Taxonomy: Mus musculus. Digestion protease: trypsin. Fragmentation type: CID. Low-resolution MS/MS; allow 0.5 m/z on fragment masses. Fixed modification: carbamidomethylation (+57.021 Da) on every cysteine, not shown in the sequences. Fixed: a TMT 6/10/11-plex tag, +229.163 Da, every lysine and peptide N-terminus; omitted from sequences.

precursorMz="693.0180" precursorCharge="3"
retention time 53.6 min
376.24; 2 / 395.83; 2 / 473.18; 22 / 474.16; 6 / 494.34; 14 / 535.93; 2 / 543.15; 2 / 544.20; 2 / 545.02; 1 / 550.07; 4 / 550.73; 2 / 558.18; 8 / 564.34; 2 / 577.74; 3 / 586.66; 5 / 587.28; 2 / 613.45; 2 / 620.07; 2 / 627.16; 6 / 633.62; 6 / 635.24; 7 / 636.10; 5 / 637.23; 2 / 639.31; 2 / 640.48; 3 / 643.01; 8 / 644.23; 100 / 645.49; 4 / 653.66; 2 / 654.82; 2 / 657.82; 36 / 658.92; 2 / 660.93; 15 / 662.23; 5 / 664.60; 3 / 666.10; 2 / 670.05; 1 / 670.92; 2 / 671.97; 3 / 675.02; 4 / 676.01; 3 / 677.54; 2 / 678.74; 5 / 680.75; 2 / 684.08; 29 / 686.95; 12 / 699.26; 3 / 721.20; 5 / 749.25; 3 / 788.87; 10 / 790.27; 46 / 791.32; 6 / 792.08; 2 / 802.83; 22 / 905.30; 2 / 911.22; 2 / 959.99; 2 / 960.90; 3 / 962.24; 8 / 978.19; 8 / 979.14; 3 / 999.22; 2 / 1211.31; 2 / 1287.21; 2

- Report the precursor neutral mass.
  2076.032 Da, found by subtracting 1.00728 from the m/z and multiplying the difference by 3.

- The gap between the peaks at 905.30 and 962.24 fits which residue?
  Gap: 56.94 | Match: glycine (G) | Residue mass: 57.02

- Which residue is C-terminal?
  Lysine [K].

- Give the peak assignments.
  - y2 +PK, 473.18
- y5 +PGY, 790.27
- y6 +D, 905.30
- y7 +G, 962.24
- y8²⁺ +H, 550.07
- y10²⁺ +TQ, 664.60
- b4, 749.25
- b6 +TQ, 978.19
- b7²⁺ +H, 558.18
- b8²⁺ +G, 586.66
- b9 +D, 1287.21
- b9²⁺, 644.23
- b12²⁺ +PGY, 802.83
- b10-NH3²⁺ or b10-H2O²⁺, 684.08
- prec-H2O³⁺, 686.95
- y2 iso1, 474.16
- y5 iso1, 791.32
- b6 iso1, 979.14

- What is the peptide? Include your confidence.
  1. FNEETQHGDPGYPK	firm

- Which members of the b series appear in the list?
  b4, b6, b7, b8, b9 and b12.

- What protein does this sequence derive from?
  Matrix metalloproteinase-15 (Mmp15, O54732), residues 485 to 498.

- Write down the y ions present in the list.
  y2, y5, y6, y7, y8 and y10.

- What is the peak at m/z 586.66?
  m/z: 586.66 | Ion: b8²⁺ | Description: the first 8 residues (FNEETQHG), charge 2+